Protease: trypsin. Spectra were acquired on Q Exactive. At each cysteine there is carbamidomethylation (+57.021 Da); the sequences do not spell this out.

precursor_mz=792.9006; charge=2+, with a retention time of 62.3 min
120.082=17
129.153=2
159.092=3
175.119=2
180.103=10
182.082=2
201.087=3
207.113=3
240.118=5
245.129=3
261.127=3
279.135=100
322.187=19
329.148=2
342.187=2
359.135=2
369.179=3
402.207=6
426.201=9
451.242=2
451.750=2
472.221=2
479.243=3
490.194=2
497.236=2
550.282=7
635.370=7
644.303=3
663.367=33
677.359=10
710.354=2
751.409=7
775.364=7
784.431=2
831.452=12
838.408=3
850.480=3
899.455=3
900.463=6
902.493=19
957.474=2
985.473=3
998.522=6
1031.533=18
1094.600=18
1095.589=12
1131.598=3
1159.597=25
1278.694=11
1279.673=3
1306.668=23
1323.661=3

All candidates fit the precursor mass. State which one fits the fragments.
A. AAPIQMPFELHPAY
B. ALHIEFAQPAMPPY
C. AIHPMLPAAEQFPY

AIHPMLPAAEQFPY (C). b and y ion matches: 2 for A, 4 for B and 12 for C.

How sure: almost certain
Labelled peaks:
120.082: imm. F
182.082: y(1)
201.087: AE internal
245.129: FP internal
279.135: y(2)
322.187: b(3)
329.148: AEQ internal
342.187: PML internal
369.179: PAAE internal
426.201: y(3)
451.750: b(9)²⁺
479.243: IHPM internal
497.236: PAAEQ internal
550.282: b(5)
635.370: a(6)
644.303: PAAEQF internal
663.367: b(6)
831.452: b(8)
902.493: b(9)
1031.533: b(10)
1131.598: a(11)
1159.597: b(11)
1306.668: b(12)